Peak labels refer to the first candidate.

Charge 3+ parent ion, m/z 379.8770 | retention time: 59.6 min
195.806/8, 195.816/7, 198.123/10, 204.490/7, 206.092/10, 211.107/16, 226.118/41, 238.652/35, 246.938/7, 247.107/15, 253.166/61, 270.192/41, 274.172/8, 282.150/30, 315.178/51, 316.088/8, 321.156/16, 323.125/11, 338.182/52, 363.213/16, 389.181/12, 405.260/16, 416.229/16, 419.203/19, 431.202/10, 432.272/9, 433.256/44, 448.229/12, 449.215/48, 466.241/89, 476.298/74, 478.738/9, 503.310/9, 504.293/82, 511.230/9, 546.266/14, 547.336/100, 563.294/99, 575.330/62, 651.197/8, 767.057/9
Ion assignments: 338.182 [y2], 466.241 [y3], 563.294 [y4], 282.150 [y4++], 270.192 [b2], 433.256 [b3], 504.293 [b4], 575.330 [b5], 321.156 [y2-NH3], 448.229 [y3-H2O], 449.215 [y3-NH3], 546.266 [y4-NH3], 253.166 [b2-NH3], 416.229 [b3-NH3], 405.260 [a3], 476.298 [a4], 547.336 [a5], 198.123 [internal PQ-CO], 226.118 [internal PQ], 389.181 [internal PQY]
Best match: IRYAAPQYR [99%]
Mods: none; Elemental formula: C52H80N16O13; Mass error: +0.1 ppm; Explained intensity: 76%; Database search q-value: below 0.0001; Order taken from the database: I1-R2, Y8-R9

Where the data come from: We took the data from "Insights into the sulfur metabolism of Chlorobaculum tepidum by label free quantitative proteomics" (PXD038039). The sample was prepared from Chlorobaculum tepidum TLS. The sample: material: whole cell lysate; time: 40 hours post incubation. For digestion, trypsin was used. Peptide fragmentation: HCD.